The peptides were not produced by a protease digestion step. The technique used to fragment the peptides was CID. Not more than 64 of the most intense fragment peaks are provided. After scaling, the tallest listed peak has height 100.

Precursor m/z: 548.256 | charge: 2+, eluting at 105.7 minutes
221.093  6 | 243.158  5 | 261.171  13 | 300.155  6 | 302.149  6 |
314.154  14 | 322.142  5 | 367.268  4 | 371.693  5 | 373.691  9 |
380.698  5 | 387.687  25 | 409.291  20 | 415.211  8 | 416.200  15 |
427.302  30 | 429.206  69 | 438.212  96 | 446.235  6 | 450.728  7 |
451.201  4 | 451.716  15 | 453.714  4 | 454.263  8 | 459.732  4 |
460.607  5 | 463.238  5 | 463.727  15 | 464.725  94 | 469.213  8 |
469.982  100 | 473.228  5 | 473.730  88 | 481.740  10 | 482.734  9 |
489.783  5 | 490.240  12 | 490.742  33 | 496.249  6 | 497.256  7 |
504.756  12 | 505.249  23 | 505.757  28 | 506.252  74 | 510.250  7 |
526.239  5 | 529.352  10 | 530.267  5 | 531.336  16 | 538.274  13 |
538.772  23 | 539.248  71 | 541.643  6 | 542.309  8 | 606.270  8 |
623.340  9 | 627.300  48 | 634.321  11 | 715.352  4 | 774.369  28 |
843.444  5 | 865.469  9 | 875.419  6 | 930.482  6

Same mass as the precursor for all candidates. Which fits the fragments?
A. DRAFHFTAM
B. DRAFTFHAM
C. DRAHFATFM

The answer is A.

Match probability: 99%
Labelled peaks: {"y2": 221.093, "b5²⁺": 314.154, "y3": 322.142, "b6²⁺": 387.687, "b7-H2O²⁺": 429.206, "b7²⁺": 438.212, "y4-H2O": 451.201, "b8-H2O²⁺": 464.725, "y4": 469.213, "b8²⁺": 473.730, "y8-H2O²⁺": 481.740, "b4": 490.240, "y8²⁺": 490.742, "prec-H2O²⁺": 539.248, "y5": 606.270, "b5": 627.300, "b6": 774.369, "b7": 875.419}